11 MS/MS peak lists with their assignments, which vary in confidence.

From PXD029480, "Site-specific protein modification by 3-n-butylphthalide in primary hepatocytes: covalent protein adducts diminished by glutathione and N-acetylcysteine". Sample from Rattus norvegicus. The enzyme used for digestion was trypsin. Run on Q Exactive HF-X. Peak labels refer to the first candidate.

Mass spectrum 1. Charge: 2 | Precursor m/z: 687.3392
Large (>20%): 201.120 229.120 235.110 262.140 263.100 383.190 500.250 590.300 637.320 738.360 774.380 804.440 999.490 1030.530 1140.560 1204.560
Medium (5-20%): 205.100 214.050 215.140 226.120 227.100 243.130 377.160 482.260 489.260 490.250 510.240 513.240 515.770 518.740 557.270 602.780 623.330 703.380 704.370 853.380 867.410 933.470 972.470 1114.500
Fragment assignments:
201.120: a2
229.120: b2
489.260: y3
515.770: y8(2+)
590.300: y4
703.380: y5
804.440: y6
867.410: b8-18
933.470: y7
1030.530: y8
Proposed peptide: DIDPETITWQR (confidence 0.99)
Calculated mass: 1372.6623 Da | Bonds covered: 7 of 10

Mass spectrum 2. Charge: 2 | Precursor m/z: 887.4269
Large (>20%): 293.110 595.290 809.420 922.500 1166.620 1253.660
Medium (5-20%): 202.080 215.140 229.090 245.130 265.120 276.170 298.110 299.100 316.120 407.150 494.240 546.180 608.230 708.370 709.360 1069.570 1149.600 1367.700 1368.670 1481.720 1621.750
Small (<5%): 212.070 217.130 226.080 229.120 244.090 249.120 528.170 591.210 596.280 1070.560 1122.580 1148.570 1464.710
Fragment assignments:
202.080: internal-NS
215.140: internal-LT
245.130: internal-PF
265.120: a2
276.170: y2
293.110: b2
407.150: b3
494.240: y4
591.210: b5-17
595.290: y5
608.230: b5
708.370: y6
809.420: y7
922.500: y8
1069.570: y9
1149.600: y10-17
1166.620: y10
1253.660: y11
1367.700: y12
1464.710: y13-17
1481.720: y13
Proposed peptide: YENNSPFLTITSMTR (confidence 0.99)
Calculated mass: 1772.8403 Da | Bonds covered: 11 of 14 | Organism: Rattus norvegicus

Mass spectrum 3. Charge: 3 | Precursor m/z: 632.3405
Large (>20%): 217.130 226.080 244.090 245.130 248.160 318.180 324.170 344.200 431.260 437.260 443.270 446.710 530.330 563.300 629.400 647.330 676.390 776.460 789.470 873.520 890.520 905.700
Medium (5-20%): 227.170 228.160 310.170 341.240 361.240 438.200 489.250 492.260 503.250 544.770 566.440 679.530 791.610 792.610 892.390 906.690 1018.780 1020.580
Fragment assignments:
248.160: y2
324.170: b7(2+)
361.240: y3
438.200: b9-17(2+)
446.710: b9(2+)
492.260: b6-18
503.250: b10(2+)
544.770: b11-18(2+)
563.300: y5
647.330: b7
676.390: y6
789.470: y7
890.520: y8
Proposed peptide: KN[-17.0265]GGLGHMNITLLSDLTK (confidence 0.35); else anything else (confidence 0.65)

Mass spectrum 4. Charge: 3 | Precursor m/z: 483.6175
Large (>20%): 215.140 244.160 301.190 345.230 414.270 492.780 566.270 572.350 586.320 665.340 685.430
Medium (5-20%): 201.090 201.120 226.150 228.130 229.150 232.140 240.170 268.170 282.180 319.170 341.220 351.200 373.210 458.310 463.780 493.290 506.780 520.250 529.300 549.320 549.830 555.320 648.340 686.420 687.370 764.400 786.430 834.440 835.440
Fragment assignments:
228.130: b2
232.140: y2
341.220: internal-INL
345.230: y3
458.310: y4
555.320: y5-17
566.270: b5
572.350: y5
665.340: b6
685.430: y6
764.400: b7
Proposed peptide: VQHSNVVINLIGR (confidence 0.99)
Calculated mass: 1447.8259 Da | Bonds covered: 8 of 12 | Organism: Rattus norvegicus

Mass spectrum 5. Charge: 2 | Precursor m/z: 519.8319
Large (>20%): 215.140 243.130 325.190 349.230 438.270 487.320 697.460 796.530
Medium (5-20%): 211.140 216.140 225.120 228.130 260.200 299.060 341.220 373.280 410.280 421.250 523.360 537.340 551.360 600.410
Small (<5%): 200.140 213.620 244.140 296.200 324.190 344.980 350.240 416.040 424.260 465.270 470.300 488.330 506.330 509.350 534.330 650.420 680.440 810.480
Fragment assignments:
215.140: a2
225.120: b2-18
243.130: b2
260.200: y2
324.190: b3-18
341.220: internal-INL
349.230: y6(2+)
373.280: y3
421.250: b4-18
438.270: internal-PINL
470.300: y4-17
487.320: y4
534.330: b5-18
600.410: y5
680.440: y6-17
697.460: y6
796.530: y7
Proposed peptide: EIVPINLIK (confidence 0.99)
Calculated mass: 1037.6485 Da | Bonds covered: 6 of 8 | Organism: Rattus norvegicus

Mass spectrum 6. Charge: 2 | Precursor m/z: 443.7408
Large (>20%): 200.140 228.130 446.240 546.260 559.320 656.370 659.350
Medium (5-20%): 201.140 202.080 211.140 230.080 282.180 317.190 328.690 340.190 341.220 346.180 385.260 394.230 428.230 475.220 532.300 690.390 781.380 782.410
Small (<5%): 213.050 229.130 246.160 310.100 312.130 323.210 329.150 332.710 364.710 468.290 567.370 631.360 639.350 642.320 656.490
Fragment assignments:
200.140: a2
228.130: b2
323.210: b3-18
329.150: y3-17
341.220: b3
346.180: y3
475.220: y4
546.260: y5
642.320: y6-17
659.350: y6
Proposed peptide: NLLAENGR (confidence 0.95)
Calculated mass: 885.4668 Da | Bonds covered: 4 of 7

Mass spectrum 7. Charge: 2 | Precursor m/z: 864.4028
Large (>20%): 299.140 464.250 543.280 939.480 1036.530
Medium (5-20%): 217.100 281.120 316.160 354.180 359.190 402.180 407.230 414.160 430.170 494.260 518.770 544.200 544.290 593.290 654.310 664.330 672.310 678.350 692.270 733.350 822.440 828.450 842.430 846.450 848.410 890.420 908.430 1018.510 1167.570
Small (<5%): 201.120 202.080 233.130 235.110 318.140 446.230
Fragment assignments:
202.080: internal-SN
235.110: a2
359.190: y3
414.160: internal-DPSN
446.230: y4
494.260: internal-PPGIE
518.770: y10(2+)
543.280: y5
544.200: b5-17
654.310: y6-18
672.310: y6
692.270: b6
733.350: y14(2+)
842.430: y8
939.480: y9
1018.510: y10-18
1036.530: y10
1167.570: y11
Proposed peptide: FDPSNMPPGIEPSPDK (confidence 0.99)
Calculated mass: 1726.7872 Da | Bonds covered: 9 of 15

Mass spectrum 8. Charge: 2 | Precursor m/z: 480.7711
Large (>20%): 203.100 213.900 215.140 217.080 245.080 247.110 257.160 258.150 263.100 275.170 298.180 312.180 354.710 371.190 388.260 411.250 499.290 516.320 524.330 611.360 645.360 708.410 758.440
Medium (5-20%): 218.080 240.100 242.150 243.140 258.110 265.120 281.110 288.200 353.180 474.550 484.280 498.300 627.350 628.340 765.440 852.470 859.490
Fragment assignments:
203.100: b2
257.160: y2-18
258.150: y2-17
275.170: y2
298.180: b3-18
353.180: internal-LEQ-18
371.190: internal-LEQ
388.260: y3
484.280: internal-LEQL
499.290: y4-17
516.320: y4
627.350: y5-18
628.340: y5-17
645.360: y5
758.440: y6
859.490: y7
Proposed peptide: TTLEQLQK (confidence 0.99)
Calculated mass: 959.5288 Da | Bonds covered: 6 of 7 | Organism: Rattus norvegicus

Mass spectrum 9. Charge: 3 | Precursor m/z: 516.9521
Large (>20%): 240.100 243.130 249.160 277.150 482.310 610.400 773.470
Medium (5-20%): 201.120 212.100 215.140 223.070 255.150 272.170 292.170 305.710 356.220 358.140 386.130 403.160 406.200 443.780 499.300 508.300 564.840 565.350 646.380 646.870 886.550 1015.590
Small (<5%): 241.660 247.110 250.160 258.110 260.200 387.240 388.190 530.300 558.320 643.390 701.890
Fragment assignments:
240.100: b2-18
241.660: y4(2+)
255.150: y2-17
258.110: b2
272.170: y2
305.710: y5(2+)
356.220: internal-LEL
387.240: y6(2+)
388.190: internal-YLE-18
403.160: b3-18
406.200: internal-YLE
443.780: y7(2+)
482.310: y4
499.300: y8-18(2+)
508.300: y8(2+)
564.840: y9(2+)
610.400: y5
646.380: y10(2+)
701.890: y11-17(2+)
773.470: y6
886.550: y7
1015.590: y8
Proposed peptide: EQYLELYKPLPR (confidence 0.99)
Calculated mass: 1547.8348 Da | Bonds covered: 8 of 11 | Organism: Rattus norvegicus

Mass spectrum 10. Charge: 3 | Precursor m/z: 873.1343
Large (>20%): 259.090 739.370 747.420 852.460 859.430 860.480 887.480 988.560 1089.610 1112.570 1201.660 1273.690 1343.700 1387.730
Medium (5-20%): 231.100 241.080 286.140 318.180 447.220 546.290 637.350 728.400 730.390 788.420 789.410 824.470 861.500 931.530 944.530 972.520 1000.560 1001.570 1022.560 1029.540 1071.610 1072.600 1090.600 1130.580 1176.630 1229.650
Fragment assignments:
241.080: internal-EE-18
259.090: internal-EE
286.140: internal-PST
637.350: y12(2+)
728.400: b6
730.390: y6-17
747.420: y6
859.430: b7
931.530: y8
944.530: a8
972.520: b8
988.560: y9
1029.540: b9
1071.610: y10-18
1072.600: y10-17
1089.610: y10
1112.570: b10-18
1130.580: b10
1176.630: y11
1201.660: a11
1229.650: b11
1273.690: y12
1343.700: b12
1387.730: y13
Proposed peptide: IREESLMLGTVNPSTGALPFQSLR with an M+1 precursor (confidence 0.99)
Calculated mass: 2615.3741 Da | Bonds covered: 12 of 23 | Organism: Rattus norvegicus

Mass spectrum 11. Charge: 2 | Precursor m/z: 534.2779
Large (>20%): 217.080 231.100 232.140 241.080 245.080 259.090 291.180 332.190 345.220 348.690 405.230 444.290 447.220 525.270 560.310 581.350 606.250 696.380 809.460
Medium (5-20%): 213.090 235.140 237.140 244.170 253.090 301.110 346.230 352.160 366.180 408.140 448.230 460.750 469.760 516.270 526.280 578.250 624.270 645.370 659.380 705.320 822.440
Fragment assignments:
231.100: a2
232.140: y2
241.080: b2-18
253.090: internal-DH
259.090: b2
291.180: y5(2+)
345.220: y3
348.690: y6(2+)
352.160: internal-DHV
405.230: y7(2+)
444.290: y4
447.220: b8(2+)
460.750: y8-18(2+)
469.760: y8(2+)
525.270: precursor-18(2+)
581.350: y5
606.250: b5-18
624.270: b5
696.380: y6
705.320: b6-18
809.460: y7
Proposed peptide: EEIDHVIGR (confidence 0.99)
Calculated mass: 1066.5407 Da | Bonds covered: 8 of 8